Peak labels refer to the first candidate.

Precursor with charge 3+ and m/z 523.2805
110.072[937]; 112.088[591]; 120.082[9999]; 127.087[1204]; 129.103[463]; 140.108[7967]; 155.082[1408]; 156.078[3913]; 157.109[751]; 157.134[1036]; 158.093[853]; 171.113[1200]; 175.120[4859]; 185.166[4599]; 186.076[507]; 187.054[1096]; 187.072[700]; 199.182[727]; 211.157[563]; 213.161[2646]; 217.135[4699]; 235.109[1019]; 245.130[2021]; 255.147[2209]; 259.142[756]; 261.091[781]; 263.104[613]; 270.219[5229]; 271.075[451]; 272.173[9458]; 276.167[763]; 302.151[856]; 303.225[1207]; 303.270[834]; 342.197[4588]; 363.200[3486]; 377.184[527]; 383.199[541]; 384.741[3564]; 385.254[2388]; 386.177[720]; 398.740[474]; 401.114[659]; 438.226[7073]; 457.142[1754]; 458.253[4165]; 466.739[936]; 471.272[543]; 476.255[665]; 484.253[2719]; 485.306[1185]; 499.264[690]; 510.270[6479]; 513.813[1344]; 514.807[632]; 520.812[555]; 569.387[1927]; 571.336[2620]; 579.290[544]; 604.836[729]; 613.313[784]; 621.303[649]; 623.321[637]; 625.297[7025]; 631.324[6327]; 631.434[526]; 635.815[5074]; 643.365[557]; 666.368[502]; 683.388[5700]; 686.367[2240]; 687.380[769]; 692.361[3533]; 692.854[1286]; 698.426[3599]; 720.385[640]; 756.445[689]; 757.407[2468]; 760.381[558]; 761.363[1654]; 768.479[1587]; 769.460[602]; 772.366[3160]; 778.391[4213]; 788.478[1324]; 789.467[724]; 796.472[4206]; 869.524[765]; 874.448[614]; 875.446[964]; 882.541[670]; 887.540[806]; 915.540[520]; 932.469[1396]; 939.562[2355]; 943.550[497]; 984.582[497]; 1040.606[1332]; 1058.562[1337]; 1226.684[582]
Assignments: 175.120 [y1], 276.167 [y2], 363.200 [y3], 510.270 [y4], 625.297 [y5], 772.366 [y6], 635.815 [y10++], 692.361 [y11++], 683.388 [b5], 342.197 [b5++], 796.472 [b6], 398.740 [b6++], 943.550 [b7], 1058.562 [b8], 157.109 [y1-H2O], 158.093 [y1-NH3], 259.142 [y2-NH3], 666.368 [b5-NH3], 157.134 [a1], 270.219 [a2], 768.479 [a6], 915.540 [a7], 386.177 [int NRD], 499.264 [int INRD], 112.088 [R-NH3 immonium], 120.082 [F immonium]
Putative peptide: K(+56.03)INRDLFDFSTR
Estimated confidence: leaning
Could also be: (+56.03)-KINRDLFDFSTR [doubtful]
Organism: Homo sapiens | Measured neutral mass: 1566.820 Da

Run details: Organism: Homo sapiens. Conditions of this sample: strain: U2OS; material: cells (histone gel bands from total extract). Digested with trypsin. Spectra were recorded on Q Exactive HF using HCD fragmentation.